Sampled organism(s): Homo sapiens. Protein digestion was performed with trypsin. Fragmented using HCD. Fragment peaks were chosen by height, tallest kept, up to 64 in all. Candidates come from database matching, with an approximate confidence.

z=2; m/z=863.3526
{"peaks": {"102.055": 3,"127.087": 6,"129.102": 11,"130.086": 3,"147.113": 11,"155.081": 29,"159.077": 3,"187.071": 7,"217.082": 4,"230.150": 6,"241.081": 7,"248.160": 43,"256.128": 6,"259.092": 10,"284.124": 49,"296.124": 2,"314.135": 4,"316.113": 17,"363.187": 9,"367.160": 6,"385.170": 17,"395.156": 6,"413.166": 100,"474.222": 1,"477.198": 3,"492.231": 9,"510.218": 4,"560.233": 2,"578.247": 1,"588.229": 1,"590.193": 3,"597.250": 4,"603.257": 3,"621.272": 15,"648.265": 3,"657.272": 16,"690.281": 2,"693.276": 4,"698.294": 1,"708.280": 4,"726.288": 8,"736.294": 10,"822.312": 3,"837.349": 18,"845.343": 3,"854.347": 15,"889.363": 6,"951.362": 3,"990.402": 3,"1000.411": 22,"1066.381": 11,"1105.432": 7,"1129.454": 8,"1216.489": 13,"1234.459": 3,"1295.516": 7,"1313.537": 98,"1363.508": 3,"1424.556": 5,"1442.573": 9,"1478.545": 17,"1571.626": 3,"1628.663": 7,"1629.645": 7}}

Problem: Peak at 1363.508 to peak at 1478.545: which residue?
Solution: Spacing 115.037 -> aspartate (D), residue mass 115.027.

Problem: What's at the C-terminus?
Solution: K = lysine.

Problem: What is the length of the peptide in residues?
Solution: Residue count: 15.

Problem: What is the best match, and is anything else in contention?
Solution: PGEEPSEYTDEEDTK
Est. probability: 99%

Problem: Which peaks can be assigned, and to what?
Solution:
102.06 immonium E
127.09 a2
129.10 y1-H2O
130.09 y1-NH3
147.11 y1
155.08 b2
159.08 internal GE-CO
187.07 internal GE
217.08 internal SE
230.15 y2-H2O
241.08 internal EE-H2O
248.16 y2
256.13 a3
259.09 internal EE
284.12 b3
296.12 internal EPS-H2O
314.14 internal EPS
316.11 internal GEE
363.19 y3
385.17 a4
395.16 b4-H2O
413.17 b4
474.22 y4-H2O
477.20 internal PSEY
492.23 y4
510.22 b5
578.25 internal PSEYT
597.25 b6
603.26 y5-H2O
621.27 y5
648.27 y11-H2O++
657.27 y11++
693.28 internal PSEYTD
698.29 a7
708.28 b7-H2O
726.29 b7
736.29 y6
837.35 y7
854.35 parent-H2O++
889.36 b8
990.40 b9
1000.41 y8
1105.43 b10
1129.45 y9
1216.49 y10
1295.52 y11-H2O
1313.54 y11
1363.51 b12
1424.56 y12-H2O
1442.57 y12
1478.55 b13
1571.63 y13

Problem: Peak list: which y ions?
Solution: y1, y2, y3, y4, y5, y6, y7, y8, y9, y10, y11, y12 and y13.

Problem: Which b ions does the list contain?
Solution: b2, b3, b4, b5, b6, b7, b8, b9, b10, b12 and b13.